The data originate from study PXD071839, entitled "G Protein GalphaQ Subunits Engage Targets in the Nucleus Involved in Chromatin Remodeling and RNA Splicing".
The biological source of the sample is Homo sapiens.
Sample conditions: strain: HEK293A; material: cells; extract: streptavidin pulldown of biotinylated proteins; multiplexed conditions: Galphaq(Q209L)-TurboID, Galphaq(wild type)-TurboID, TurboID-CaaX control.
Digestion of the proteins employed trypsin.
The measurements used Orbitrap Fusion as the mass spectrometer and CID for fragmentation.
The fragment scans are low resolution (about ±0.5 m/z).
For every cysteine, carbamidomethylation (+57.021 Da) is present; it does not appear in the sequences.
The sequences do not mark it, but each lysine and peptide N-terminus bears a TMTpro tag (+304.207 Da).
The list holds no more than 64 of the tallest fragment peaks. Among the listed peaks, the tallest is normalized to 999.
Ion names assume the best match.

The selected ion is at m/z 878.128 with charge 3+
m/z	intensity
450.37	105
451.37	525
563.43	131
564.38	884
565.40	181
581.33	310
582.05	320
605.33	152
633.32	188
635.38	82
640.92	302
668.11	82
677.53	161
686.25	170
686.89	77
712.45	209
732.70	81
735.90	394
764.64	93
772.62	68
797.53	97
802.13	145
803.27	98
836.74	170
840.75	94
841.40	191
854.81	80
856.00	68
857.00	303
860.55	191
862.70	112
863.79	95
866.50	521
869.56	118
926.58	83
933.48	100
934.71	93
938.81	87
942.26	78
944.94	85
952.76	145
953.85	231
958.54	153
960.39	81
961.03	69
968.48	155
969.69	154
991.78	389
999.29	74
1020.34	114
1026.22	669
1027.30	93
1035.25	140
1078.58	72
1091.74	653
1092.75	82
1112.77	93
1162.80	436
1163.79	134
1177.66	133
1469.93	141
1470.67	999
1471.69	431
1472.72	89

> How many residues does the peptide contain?
Number of residues: 18.

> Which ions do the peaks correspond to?
451.37 is y1 +K, 564.38 is y2 +I, 677.53 is y3 +L, 764.64 is y4 +S, 952.76 is y6 +ST, 1162.80 is y8 +PI, 582.05 is y8++, 563.43 is b2 +EE, 841.40 is b4 +YD, 686.25 is b9++, 1470.67 is b10 +V, 735.90 is b10++, 1035.25 is b16++, 1091.74 is b17++ +I, 1026.22 is b16-H2O++, 565.40 is y2 isotope, 1163.79 is y8 isotope, 1471.69 is b10 isotope

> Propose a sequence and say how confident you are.
1. EEYDPSDCAVPISTSLIK: confident, 99%

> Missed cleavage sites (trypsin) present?
No, none.

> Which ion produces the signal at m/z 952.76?
At m/z 952.76: y6, corresponding to the last 6 residues (STSLIK), charge 1+.

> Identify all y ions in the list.
y1, y2, y3, y4, y6 and y8.